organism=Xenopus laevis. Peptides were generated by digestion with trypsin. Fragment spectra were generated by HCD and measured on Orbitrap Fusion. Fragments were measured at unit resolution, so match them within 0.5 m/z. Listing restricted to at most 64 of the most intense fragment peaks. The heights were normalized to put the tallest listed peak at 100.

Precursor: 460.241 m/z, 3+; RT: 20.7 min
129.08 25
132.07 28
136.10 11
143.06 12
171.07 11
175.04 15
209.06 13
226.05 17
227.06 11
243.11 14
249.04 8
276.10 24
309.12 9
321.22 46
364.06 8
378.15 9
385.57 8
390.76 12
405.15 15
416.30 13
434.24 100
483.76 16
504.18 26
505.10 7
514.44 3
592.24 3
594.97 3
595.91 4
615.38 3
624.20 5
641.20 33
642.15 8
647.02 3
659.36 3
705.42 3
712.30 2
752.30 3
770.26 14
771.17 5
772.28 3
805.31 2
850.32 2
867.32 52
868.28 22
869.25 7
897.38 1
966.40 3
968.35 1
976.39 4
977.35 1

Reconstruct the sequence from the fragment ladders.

Precursor neutral mass is 1377.701 Da (m/z 460.241, charge state 3+).

y ladder from the C-terminus, baseline water + proton = 19.018:
y1 175.04: +156.02 = R
y2 276.10: +101.06 = T
y3 405.15: +129.05 = E
y4 504.18: +99.03 = V
y5 641.20: +137.02 = H
y6 770.26: +129.06 = E
y7 867.32: +97.06 = P
y8 966.40: +99.08 = V
Remainder from the last y ion to MH+: 412.31 = residues left unassigned

That gives [412.31 Da]VPEHVETR; these steps do not settle the rest.

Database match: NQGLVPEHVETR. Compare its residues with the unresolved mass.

- NQGL: calculated 412.207, observed 412.31
Peptide mass: 1377.700 Da (calculated).

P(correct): 99%
Fragment assignments: 175.04 is y1; 226.05 is b2-NH3; 243.11 is b2; 276.10 is y2; 321.22 is y5²⁺; 385.57 is y6²⁺; 405.15 is y3; 434.24 is y7²⁺; 483.76 is y8²⁺; 504.18 is y4; 505.10 is y4+i; 592.24 is b6-NH3; 641.20 is y5; 642.15 is y5+i; 752.30 is y6-H2O; 770.26 is y6; 771.17 is y6+i; 867.32 is y7; 868.28 is y7+i; 966.40 is y8